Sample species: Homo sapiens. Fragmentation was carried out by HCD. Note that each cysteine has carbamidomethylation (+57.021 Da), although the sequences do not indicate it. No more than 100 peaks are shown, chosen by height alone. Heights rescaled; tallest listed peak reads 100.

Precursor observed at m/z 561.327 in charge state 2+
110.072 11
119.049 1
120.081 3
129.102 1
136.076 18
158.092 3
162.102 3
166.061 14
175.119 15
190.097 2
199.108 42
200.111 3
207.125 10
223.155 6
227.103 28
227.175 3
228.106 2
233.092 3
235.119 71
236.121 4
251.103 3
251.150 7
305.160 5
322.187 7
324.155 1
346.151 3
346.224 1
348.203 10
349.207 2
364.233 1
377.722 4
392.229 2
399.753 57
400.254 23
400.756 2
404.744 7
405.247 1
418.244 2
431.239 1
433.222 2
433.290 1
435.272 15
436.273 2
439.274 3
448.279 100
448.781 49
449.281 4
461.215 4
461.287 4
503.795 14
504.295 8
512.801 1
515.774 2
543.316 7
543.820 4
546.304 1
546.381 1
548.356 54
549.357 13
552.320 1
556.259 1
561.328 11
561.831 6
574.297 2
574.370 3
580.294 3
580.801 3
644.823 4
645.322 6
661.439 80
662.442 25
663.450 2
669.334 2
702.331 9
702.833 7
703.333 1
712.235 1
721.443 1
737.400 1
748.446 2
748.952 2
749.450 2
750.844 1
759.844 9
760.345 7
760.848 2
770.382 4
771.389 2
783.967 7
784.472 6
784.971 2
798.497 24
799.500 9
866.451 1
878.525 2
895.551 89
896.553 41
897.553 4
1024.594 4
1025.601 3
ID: PEPHILLFR
Est. probability: 0.99
PTMs: none
Molecular formula: C54H84N14O12
Share of listed intensity explained: 84%
Observed mass: 1120.639 Da
Peak assignments: {"448.279": "y7²⁺", "895.551": "y7", "661.439": "y5", "235.119": "int PH", "399.753": "y6²⁺", "548.356": "y4", "448.781": "y7²⁺ iso1", "199.108": "a2", "896.553": "y7 iso1", "227.103": "b2", "662.442": "y5 iso1", "798.497": "y6", "400.254": "y6²⁺ iso1", "435.272": "y3", "175.119": "y1", "503.795": "y8-H2O²⁺", "549.357": "y4 iso1", "110.072": "imm(H)", "561.328": "precursor²⁺", "207.125": "int PH-CO", "348.203": "int PHI", "799.500": "y6 iso1", "504.295": "y8-H2O²⁺ iso1", "251.150": "int HI", "322.187": "y2", "561.831": "precursor²⁺ iso1", "223.155": "int HI-CO", "305.160": "y2-NH3", "236.121": "int PH iso1", "1024.594": "y8", "449.281": "y7²⁺ iso2", "461.287": "int PHIL", "897.553": "y7 iso2", "461.215": "b4", "120.081": "imm(F)", "1025.601": "y8 iso1", "574.370": "int PHILL", "200.111": "a2 iso1", "158.092": "y1-NH3", "227.175": "int IL", "436.273": "y3 iso1", "228.106": "b2 iso1", "400.756": "y6²⁺ iso2", "349.207": "int PHI iso1", "433.222": "a4", "574.297": "b5", "418.244": "y3-NH3", "878.525": "y7-NH3", "663.450": "y5 iso2", "721.443": "int PHILLF", "512.801": "y8²⁺", "324.155": "b3", "364.233": "int HIL", "546.304": "a5", "552.320": "precursor-H2O²⁺"}